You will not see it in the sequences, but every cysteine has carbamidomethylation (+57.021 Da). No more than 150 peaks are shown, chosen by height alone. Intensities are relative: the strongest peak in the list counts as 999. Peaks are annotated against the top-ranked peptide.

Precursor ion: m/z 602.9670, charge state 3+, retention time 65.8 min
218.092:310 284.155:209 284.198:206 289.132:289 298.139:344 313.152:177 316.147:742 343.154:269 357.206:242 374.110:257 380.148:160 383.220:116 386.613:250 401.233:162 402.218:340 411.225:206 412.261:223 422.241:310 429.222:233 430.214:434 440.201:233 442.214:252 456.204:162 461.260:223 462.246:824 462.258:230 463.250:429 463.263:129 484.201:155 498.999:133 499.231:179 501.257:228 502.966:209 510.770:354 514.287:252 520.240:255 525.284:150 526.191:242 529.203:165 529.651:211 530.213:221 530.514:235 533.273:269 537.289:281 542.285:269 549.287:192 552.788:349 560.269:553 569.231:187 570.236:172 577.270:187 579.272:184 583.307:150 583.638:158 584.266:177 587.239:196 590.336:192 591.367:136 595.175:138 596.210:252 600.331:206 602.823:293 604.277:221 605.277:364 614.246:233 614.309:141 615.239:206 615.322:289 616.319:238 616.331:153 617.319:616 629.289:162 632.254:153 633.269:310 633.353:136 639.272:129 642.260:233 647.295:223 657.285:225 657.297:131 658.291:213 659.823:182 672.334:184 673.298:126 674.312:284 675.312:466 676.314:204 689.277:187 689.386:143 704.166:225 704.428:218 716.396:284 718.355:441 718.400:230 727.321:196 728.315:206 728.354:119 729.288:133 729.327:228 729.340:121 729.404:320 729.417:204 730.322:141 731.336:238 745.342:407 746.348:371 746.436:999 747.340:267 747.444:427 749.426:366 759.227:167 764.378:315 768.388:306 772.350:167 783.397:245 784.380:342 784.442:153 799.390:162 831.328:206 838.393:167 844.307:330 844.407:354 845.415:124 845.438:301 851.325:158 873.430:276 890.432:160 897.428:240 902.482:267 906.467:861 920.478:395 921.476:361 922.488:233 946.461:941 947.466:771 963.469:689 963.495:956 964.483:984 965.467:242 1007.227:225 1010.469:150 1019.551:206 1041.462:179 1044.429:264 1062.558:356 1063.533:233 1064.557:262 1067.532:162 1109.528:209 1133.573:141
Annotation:
  462.258 y4
  633.353 y5 +K[+43.0058]
  746.436 y6 +L
  906.467 y7 +C
  963.495 y8 +G
  1062.558 y9 +V
  1133.573 y10 +A
  316.147 b3 +IDS
  429.222 b4 +L
  560.269 b5 +M
  674.312 b6 +N
  745.342 b7 +A
  844.407 b8 +V
  357.206 y3-H2O
  729.417 y6-NH3
  946.461 y8-NH3
  615.322 y11-H2O++
  838.393 y15-H2O++
  298.139 b3-H2O
  411.225 b4-H2O
  657.285 b6-NH3
  728.315 b7-NH3
  1044.429 b10-NH3
  772.350 b14-H2O++
  463.263 y4 iso1
  746.348 b7 iso1
  747.444 y6 iso1
  845.415 b8 iso1
  947.466 y8-NH3 iso1
Interpretation: IDSLMNAVGCLK[+43.0058]SEVK (high)
Modifications: carbamylation on K12; Formula: C75H131N21O26S2; Monoisotopic mass: 1805.9016 Da; Intensity explained: 28%; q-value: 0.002; Neutral mass: 1805.879 Da

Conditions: Proteins were subjected to digestion with trypsin. MS used: timsTOF Pro.